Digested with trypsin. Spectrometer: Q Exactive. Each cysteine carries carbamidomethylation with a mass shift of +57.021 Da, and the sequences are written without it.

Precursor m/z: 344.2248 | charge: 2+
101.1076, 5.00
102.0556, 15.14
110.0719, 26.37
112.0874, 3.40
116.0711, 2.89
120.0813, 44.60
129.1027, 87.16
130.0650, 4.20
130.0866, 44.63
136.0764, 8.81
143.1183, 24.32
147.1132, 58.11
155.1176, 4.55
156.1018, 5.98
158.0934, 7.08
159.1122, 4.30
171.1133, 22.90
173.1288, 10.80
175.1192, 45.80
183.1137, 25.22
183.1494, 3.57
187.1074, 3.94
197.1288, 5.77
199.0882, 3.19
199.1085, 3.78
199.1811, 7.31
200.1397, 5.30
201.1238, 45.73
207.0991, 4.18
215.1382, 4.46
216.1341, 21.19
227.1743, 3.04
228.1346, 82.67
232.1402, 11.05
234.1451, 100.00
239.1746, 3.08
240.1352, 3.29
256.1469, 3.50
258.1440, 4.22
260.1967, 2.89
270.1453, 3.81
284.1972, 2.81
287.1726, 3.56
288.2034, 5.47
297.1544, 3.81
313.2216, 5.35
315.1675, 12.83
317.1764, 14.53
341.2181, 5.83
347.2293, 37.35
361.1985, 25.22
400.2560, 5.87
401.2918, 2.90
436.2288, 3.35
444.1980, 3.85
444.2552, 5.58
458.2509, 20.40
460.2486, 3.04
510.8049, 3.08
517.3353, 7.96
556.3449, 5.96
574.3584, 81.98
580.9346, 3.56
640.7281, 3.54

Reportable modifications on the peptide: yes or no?
No modification to report.

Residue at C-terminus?
Lysine (K).

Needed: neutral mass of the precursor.
Applying (m/z − 1.00728) × 2 yields 686.435 Da.

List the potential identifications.
LGGLLSK
How sure: good
Runners-up: IGGIISK, speculative
These differ only by I and L, which have the same mass.

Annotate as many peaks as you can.
101.1076 [immonium K], 129.1027 [y1-H2O], 130.0866 [y1-NH3], 143.1183 [a2], 147.1132 [y1], 171.1133 [b2], 173.1288 [LS-CO internal], 183.1137 [LS-H2O internal], 199.1811 [LL-CO internal], 200.1397 [a3], 201.1238 [LS internal], 216.1341 [y2-H2O], 227.1743 [LL internal], 228.1346 [b3], 234.1451 [y2], 284.1972 [GLL internal], 313.2216 [a4], 341.2181 [b4], 347.2293 [y3], 517.3353 [y5], 556.3449 [y6-H2O], 574.3584 [y6]

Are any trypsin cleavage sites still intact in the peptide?
There are none.

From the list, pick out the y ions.
y1, y2, y3, y5 and y6.